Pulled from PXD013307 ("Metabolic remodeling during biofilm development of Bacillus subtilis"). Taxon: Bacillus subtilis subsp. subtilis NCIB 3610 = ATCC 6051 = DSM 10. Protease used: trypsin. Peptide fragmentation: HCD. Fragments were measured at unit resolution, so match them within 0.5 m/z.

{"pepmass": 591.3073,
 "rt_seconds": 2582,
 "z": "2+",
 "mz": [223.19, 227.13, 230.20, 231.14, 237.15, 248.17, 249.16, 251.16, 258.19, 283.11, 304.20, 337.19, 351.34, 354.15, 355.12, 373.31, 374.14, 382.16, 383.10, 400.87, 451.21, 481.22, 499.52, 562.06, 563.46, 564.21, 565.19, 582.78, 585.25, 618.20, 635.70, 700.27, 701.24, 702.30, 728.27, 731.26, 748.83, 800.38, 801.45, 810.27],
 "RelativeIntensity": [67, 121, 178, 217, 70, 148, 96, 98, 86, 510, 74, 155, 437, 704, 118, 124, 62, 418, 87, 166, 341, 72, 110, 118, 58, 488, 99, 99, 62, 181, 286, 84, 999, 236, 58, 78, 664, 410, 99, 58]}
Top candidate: (-17.03)-QGNVVHLFER (0.99)
Molecular formula: C53H80N16O15
Calculated mass: 1180.5989 Da
Explained intensity: 63%
Cleavages seen: 6 of 9
Taxon: Bacillus subtilis
Order not shown by the fragments: Q1-N3, E9-R10
Ion assignments:
701.24: y_5
354.15: a_4
283.11: b_3
564.21: y_4
351.34: y_5++
382.16: b_4
800.38: y_6
451.21: y_3
702.30: y_5 isotope
618.20: b_6
400.87: y_6++
565.19: y_4 isotope
801.45: y_6 isotope
383.10: b_4 isotope
731.26: b_7
304.20: y_2
481.22: b_5